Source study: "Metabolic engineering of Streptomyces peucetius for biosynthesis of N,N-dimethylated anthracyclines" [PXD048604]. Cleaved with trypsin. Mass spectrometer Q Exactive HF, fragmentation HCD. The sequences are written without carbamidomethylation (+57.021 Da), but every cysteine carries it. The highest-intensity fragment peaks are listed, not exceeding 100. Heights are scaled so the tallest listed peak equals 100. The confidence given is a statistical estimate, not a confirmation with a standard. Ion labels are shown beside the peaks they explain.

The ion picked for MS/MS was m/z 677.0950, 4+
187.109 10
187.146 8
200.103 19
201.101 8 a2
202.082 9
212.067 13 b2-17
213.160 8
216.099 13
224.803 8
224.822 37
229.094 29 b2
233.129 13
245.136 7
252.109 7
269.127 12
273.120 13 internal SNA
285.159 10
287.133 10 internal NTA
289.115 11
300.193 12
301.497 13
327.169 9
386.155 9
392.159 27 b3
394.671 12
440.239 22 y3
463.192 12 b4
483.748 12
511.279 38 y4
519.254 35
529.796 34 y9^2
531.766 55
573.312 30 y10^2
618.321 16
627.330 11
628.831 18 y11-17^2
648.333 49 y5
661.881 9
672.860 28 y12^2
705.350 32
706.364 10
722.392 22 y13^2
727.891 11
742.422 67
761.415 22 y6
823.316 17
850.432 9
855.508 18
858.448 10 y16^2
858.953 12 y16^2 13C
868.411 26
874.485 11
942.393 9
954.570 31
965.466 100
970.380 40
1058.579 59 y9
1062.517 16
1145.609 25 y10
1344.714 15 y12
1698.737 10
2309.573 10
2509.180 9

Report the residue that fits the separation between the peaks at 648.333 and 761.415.
It works out to 113.082, which fits leucine or isoleucine (L/I) (residue mass 113.084).

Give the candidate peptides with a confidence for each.
NNYAQNTALSNAVAQSPSLLHAHQR
Reliability: almost certain
Lower-ranked matches: none in contention
Further peaks fit a co-eluting peptide: YMHNYNFPPYSVGETGR (3+, m/z 677.97): y5 519.254, y6 618.321, y7 705.350, b6 823.316, y8 868.411, y9 965.466, b7 970.380, y10 1062.517